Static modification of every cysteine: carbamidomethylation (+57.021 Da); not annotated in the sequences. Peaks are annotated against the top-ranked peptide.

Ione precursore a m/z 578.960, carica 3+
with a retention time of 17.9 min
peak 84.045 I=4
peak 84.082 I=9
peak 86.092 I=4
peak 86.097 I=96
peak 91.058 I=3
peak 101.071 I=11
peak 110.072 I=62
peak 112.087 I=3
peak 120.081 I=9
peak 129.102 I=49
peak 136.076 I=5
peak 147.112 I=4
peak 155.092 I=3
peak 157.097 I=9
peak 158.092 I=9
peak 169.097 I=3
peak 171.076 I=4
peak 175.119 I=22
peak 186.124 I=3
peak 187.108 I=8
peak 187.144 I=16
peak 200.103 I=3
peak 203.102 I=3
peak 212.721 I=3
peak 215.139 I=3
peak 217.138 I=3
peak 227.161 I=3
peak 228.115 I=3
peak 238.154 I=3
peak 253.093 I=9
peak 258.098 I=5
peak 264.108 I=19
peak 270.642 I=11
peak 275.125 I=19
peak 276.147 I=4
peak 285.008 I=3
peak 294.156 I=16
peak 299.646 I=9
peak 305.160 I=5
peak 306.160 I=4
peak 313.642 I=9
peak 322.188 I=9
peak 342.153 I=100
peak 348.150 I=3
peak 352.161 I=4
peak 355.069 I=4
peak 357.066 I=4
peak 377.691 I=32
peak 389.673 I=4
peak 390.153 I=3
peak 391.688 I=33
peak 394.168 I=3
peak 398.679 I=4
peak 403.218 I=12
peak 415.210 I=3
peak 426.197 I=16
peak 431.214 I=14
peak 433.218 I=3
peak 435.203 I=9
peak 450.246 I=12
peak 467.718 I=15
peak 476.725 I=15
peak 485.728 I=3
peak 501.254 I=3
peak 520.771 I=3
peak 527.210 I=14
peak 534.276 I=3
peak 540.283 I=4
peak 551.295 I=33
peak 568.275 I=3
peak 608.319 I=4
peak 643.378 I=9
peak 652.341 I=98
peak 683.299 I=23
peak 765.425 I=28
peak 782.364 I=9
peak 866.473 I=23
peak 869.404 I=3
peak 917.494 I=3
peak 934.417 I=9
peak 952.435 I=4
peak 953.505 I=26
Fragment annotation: y1 +R (175.12), y2 +F (322.19), y3 +Q (450.25), y4 +T (551.30), y4(2+) (276.15), y5 +T (652.34), y6 +I (765.43), y7 +T (866.47), y8 +S (953.51), b2 +GV (157.10), b3 +H (294.16), b4 +H (431.21), b5 +H (568.28), b6 +D (683.30), b6(2+) (342.15), b7 +V (782.36), b7(2+) (391.69), b8 +S (869.40), b8(2+) (435.20), b9(2+) +T (485.73), y1-17 (158.09), y2-17 (305.16), y3-17 (433.22), b8-18(2+) (426.20), b9-18 (952.44), b9-18(2+) (476.73), a2 (129.10), a4 (403.22), a5 (540.28), int(VS-18) (169.10), int(VS) (187.11), int(TI-28) (187.14), int(TT) (203.10), int(TI) (215.14), int(HD) (253.09), int(HH) (275.13), int(HDV) (352.16), int(HHD) (390.15), int(HHHD) (527.21), Q-17 immonium (84.05), L/I immonium (86.10), Q immonium (101.07), H immonium (110.07), R-17 immonium (112.09), F immonium (120.08)
Candidate: GVHHHDVSTITTQFR
Probability: 0.99
Lower-ranked matches: none
Modifications: none
Chemical formula: C75H115N25O23
Share of listed intensity explained: 80%
Neutral mass: 1733.858 Da
Order not fixed by the main ion series: G1-V2

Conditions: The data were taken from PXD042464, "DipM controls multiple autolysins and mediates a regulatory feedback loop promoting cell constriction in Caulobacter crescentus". Material from Caulobacter vibrioides was analysed. Sample conditions: strain: NA1000 derivative; material: cells; extract: anti-FLAG co-immunoprecipitation after formaldehyde crosslinking. Digestion was done with trypsin. Acquisition details: instrument Q Exactive Plus, fragmentation HCD.